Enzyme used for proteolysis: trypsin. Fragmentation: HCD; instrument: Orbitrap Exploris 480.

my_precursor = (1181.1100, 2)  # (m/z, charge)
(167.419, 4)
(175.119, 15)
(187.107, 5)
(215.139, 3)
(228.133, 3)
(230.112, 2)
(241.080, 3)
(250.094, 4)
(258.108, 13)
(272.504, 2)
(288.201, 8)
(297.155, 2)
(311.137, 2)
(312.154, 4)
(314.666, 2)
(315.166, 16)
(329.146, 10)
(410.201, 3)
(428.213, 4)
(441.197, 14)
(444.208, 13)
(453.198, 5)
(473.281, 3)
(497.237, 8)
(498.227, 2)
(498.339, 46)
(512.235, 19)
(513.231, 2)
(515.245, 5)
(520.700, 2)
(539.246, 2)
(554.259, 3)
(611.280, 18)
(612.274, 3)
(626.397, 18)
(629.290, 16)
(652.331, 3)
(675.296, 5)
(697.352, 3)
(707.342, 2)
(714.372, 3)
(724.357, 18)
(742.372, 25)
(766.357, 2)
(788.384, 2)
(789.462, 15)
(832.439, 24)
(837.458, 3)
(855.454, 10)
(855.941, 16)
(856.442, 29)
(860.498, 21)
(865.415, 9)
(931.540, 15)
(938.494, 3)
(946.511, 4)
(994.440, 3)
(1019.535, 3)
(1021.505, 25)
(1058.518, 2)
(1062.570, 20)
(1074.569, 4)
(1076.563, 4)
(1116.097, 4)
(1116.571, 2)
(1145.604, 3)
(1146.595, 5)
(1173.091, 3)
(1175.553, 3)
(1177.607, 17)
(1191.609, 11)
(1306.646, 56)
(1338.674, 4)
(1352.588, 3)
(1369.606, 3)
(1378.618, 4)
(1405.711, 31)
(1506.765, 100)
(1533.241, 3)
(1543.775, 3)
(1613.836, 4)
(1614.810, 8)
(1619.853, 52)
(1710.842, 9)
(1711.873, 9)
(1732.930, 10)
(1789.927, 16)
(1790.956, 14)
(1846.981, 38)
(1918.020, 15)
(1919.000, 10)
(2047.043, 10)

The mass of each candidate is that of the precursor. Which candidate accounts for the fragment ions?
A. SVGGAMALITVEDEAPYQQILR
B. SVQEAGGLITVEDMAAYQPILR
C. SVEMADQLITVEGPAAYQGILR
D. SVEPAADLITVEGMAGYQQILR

B. Compare the matched b and y ions: 3 for A, 25 for B, 3 for C and 3 for D.

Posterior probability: 99%
Marked peaks:
y1	175.119
y2	288.201
y4	498.339
y5	626.397
y6	789.462
y7	860.498
y8	931.540
y9	1062.570
y10	1177.607
y11	1306.646
y12	1405.711
y13	1506.765
y14	1619.853
y15	1732.930
y16	1789.927
y17	1846.981
y18	1918.020
y19	2047.043
b2	187.107
b3	315.166
b4	444.208
b5	515.245
b7	629.290
b8	742.372
b9	855.454
b3-H2O	297.155
b5-H2O	497.237
b5-NH3	498.227
b6-H2O	554.259
b7-H2O	611.280
b8-H2O	724.357
b9-H2O	837.458
b10-H2O	938.494
a8	714.372
int IT	215.139
int VQ	228.133
int QE-CO	230.112
int QE	258.108
int QEA-H2O	311.137
int QEA	329.146
int VQEA	428.213